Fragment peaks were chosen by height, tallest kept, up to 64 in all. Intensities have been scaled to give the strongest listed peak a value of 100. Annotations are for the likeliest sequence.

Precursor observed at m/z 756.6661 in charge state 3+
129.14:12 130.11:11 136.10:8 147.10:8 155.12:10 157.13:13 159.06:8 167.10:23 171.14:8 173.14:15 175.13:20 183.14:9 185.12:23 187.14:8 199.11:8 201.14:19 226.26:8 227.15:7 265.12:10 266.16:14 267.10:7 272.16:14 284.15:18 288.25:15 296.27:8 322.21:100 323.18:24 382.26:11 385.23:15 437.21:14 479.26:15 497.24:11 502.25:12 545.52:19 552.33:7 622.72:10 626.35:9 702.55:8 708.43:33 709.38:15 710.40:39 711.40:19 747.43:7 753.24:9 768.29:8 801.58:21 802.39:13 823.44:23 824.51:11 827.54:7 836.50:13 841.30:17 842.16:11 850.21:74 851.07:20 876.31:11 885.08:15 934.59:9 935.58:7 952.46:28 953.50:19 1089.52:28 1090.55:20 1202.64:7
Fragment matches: 175.13 is y1, 322.21 is y2, 437.21 is y3, 552.33 is y4, 708.43 is y6, 823.44 is y7, 952.46 is y8, 1089.52 is y9, 545.52 is y9 2+, 1202.64 is y10, 702.55 is y12 2+, 801.58 is y14 2+, 885.08 is y15 2+, 201.14 is b2, 157.13 is y1-H2O, 183.14 is b2-H2O, 284.15 is b3-H2O, 385.23 is b4-H2O, 747.43 is b7-NH3, 850.21 is b16-H2O 2+, 173.14 is a2, 709.38 is y6 M+1, 824.51 is y7 M+1, 953.50 is y8 M+1, 1090.55 is y9 M+1
Best hit: LSTTPS(ph)PTNSLHEDGVDDFR (toss-up); alternatively LSTT(ph)PSPTNSLHEDGVDDFR (long shot); alternatively LST(ph)TPSPTNSLHEDGVDDFR (long shot); alternatively LS(ph)TTPSPTNSLHEDGVDDFR (long shot)
Organism: Mus musculus
Precursor neutral mass: 2266.976 Da

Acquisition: The biological material was derived from Mus musculus. Spectra were acquired on Orbitrap Fusion Lumos. Fragments were measured at unit resolution, so match them within 0.5 m/z.